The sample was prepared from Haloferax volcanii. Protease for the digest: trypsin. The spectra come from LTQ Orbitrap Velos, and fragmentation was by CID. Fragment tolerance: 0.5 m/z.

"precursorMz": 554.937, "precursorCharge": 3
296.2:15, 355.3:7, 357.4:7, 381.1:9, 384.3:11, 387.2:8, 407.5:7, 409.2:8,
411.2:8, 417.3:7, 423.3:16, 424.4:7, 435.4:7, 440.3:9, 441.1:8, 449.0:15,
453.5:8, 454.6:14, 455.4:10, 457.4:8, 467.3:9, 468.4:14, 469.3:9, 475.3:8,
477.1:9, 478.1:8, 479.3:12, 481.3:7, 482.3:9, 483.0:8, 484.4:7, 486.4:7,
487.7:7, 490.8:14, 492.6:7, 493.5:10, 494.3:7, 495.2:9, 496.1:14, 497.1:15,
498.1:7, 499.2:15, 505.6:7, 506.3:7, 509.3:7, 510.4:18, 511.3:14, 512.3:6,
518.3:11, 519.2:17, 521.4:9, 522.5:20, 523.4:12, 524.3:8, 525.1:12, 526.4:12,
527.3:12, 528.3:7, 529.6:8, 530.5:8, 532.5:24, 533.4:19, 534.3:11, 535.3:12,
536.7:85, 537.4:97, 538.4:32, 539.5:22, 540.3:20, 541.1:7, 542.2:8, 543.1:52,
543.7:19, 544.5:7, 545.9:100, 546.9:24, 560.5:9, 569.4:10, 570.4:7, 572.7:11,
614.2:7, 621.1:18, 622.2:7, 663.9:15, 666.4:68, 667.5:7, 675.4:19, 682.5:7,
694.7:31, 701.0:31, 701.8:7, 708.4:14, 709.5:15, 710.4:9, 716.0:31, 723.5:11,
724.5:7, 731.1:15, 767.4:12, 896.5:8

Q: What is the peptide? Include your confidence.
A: LTVPDPSGETDGAFTR 0.99

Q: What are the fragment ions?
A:
mz,ion
296.2,b3-H2O
384.3,b8++ or y7++
411.2,b4
423.3,y3
449.0,y8++ or b9++
499.2,b10++
526.4,b5
569.4,y11++
621.1,b13++
666.4,y6
667.5,y6 iso1
675.4,y13++
694.7,b14++
767.4,y7 or b8

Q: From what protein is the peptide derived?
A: Translation initiation factor IF-2 subunit beta (JK351_08195, A0A8T5CAQ3), residues 24 to 39 (not unique: other genes encoding it, 1).

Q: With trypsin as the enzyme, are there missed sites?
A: None present.

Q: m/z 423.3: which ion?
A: m/z 423.3: y3, the last 3 residues (FTR), charge 1+.